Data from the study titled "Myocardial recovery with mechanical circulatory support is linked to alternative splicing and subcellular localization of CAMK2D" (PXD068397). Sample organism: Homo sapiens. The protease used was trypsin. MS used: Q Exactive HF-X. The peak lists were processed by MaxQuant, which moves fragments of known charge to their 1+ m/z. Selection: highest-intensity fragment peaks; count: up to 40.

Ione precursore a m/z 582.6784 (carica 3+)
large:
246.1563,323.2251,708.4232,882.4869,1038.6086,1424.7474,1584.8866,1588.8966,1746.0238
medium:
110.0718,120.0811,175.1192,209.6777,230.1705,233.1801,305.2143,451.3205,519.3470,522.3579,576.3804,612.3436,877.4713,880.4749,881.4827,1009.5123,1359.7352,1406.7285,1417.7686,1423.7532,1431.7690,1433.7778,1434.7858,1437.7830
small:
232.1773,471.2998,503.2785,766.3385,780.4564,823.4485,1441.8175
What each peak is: y1 +K(tmtpro) = 451.3205, y2 +A = 522.3579, y4 +GE = 708.4232, y5 +D = 823.4485, y6 +G = 880.4749, y7 +E = 1009.5123, b4 = 1038.6086, precursor = 1746.0238, intact tag = 305.2143
Interpretation: (tmtpro)-K(tmtpro)EGDGEAK(tmtpro) - firm, 99%
Mods: a TMTpro tag on the N-terminus, a TMTpro tag on K1 and a TMTpro tag on K8
Calculated monoisotopic mass: 1745.0141 Da
Matched intensity: 27%
Backbone bonds with an ion: 6 of 7
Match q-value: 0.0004
Measured neutral mass: 1745.013 Da
Order taken from the database: G5-E6